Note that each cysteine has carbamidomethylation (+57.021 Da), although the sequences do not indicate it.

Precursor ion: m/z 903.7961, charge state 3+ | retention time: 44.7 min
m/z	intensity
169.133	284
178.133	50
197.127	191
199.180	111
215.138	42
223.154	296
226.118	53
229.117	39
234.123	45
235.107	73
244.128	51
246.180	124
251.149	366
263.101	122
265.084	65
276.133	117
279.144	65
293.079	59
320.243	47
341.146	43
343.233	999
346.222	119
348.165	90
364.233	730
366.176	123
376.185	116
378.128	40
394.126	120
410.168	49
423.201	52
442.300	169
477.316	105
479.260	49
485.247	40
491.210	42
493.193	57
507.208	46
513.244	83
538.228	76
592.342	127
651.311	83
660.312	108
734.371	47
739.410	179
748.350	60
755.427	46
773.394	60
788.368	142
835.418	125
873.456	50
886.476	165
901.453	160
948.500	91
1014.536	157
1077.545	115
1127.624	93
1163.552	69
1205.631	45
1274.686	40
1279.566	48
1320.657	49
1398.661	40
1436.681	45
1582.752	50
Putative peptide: ILHIDFFQLFDDKEITM(diox)EVPVK (strong, 85%); something else (very weak, 15%)
Intensity explained: 82%
Bond coverage: 17 of 21
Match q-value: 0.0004
Neutral mass: 2708.366 Da
Order not fixed by the main ion series: I1-H3, M17-E18, V21-K22
Peak labels: 169.133 internal-VP-CO, 197.127 internal-VP, 199.180 a2, 215.138 internal-IT, 223.154 internal-LH-CO, 229.117 internal-ID, 235.107 internal-DF-CO, 244.128 internal-DK, 246.180 y2, 251.149 internal-LH, 263.101 internal-DF, 265.084 internal-TM(diox), 276.133 internal-FQ, 293.079 internal-M(diox)E, 343.233 y3, 346.222 b3-H2O, 364.233 b3, 366.176 internal-HID, 376.185 internal-IDF, 378.128 internal-FDD, 394.126 internal-TM(diox)E, 410.168 internal-DFF, 423.201 internal-FFQ, 442.300 y4, 477.316 b4, 479.260 internal-LHID, 491.210 internal-LFDD, 493.193 internal-TM(diox)EV, 507.208 internal-EITM(diox), 513.244 internal-HIDF, 538.228 internal-DFFQ, 592.342 b5, 734.371 y6, 739.410 b6, 835.418 y7, 886.476 b7, 948.500 y8, 1014.536 b8, 1077.545 y9, 1127.624 b9, 1205.631 y10, 1274.686 b10, 1320.657 y11, 1582.752 y13

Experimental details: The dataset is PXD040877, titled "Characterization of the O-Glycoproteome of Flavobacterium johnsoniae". The sample derives from Flavobacterium johnsoniae UW101. Experimental condition: strain: UW101; material: soluble fraction; extract: SDS-PAGE gel bands, trypsin digest. Proteins were proteolysed with trypsin. Mass spectrometer used: Orbitrap Fusion Lumos.